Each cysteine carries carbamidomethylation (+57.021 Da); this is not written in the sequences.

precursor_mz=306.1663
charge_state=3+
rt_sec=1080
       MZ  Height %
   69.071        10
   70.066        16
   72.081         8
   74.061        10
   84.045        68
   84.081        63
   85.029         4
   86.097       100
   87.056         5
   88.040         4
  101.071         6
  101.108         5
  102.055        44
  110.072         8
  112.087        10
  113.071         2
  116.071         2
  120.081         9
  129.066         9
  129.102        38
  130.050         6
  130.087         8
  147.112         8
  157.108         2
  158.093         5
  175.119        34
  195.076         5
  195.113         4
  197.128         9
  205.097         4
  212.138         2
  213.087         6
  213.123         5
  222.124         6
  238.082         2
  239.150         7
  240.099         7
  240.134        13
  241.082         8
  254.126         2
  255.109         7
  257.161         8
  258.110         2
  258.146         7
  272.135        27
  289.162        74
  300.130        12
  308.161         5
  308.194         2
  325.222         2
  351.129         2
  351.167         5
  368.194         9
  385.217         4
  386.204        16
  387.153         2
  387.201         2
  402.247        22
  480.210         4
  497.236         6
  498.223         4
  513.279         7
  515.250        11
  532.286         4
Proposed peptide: KQEELNR
Confidence: 0.99
Intensity explained: 71%
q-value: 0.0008
Neutral mass: 915.477 Da
Fragment assignments: 84.045 (E-H2O immonium), 84.081 (K-NH3 immonium), 86.097 (L/I immonium), 87.056 (N immonium), 101.071 (Q immonium), 101.108 (a1), 102.055 (E immonium), 112.087 (R-NH3 immonium), 120.081 (b2-H2O++), 157.108 (y1-H2O), 158.093 (y1-NH3), 175.119 (y1), 239.150 (b2-H2O), 240.099 (int QE-H2O), 240.134 (b2-NH3), 257.161 (b2), 258.110 (int QE), 272.135 (y2-NH3), 289.162 (y2), 368.194 (b3-H2O), 385.217 (y3-NH3), 386.204 (b3), 387.153 (int QEE), 402.247 (y3), 497.236 (b4-H2O), 498.223 (b4-NH3), 513.279 (y4-H2O), 515.250 (b4)

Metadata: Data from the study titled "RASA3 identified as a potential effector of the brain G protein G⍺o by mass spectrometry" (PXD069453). Species of origin: Mus musculus. The sample: material: whole brain lysate immunoprecipitate; treatment: anti-Gαo IP, GTPγS; dose: 100 µM nucleotide; extract: gel plug in-gel tryptic digest. The proteins underwent trypsin digestion. Recorded on Q Exactive Plus.